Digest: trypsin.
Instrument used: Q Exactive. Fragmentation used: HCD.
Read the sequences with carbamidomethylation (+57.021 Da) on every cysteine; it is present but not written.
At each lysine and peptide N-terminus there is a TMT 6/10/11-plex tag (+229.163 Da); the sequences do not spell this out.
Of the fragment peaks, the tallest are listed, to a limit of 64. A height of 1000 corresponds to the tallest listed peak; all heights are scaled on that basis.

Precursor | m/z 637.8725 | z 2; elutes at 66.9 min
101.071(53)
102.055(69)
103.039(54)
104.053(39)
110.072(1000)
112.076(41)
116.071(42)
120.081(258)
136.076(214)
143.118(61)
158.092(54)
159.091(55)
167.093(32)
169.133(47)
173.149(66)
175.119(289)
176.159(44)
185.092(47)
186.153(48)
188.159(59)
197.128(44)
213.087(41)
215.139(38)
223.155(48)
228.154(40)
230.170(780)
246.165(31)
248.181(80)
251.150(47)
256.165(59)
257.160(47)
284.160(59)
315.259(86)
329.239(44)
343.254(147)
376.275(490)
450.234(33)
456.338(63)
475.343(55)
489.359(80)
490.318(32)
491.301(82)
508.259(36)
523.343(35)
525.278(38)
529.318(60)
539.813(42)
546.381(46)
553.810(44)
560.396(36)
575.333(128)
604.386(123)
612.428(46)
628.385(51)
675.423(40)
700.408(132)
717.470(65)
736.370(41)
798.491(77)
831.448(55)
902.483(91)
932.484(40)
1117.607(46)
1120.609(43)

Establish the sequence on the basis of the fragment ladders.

The precursor, m/z 637.8725 with charge state 2+, has neutral mass 1273.730 Da.

Starting from water plus a proton (19.018), the y series reads from the C-terminus:
y1 175.119: +156.101 = R
y ion 575.333: +400.214 = an unassigned stretch
y ion 932.484: +357.151 = an unassigned stretch
Between the last y ion and the whole peptide (MH+): 342.25 = L/I with the terminal +229.16

b series read N-terminus first; origin at a proton (1.007):
b1 343.254: +342.247 = L/I with the terminal +229.16
b2 456.338: +113.084 = L/I
b4 700.408: +244.070 = a mass that would fit D + E, or M(+15.99) + P
b5 831.448: +131.040 = M
b6 902.483: +71.035 = A
Taking water and the last b ion from MH+ leaves 354.24 = an unassigned stretch

Between the cleavages of b 902.483 and y 175.119, by the precursor mass: 198.14 = maybe V + V

The steps fix LL[244.070]MA[198.14]R, where a mass stands for residues that they leave open. L is written for L/I.

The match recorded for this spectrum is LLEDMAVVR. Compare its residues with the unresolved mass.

ED weighs 244.070, for the gap of 244.070.
VV weighs 198.137, for the gap of 198.14.
The peptide's calculated mass is 1273.727 Da.

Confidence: 0.99
Peak annotations: {"y1": 175.119, "y5": 575.333, "y8": 932.484, "b1": 343.254, "b2": 456.338, "b4": 700.408, "b5": 831.448, "b6": 902.483, "y1-NH3": 158.092, "y2-NH3": 257.160, "a1": 315.259, "imm. E": 102.055, "imm. M": 104.053, "cleaved tag": 230.170}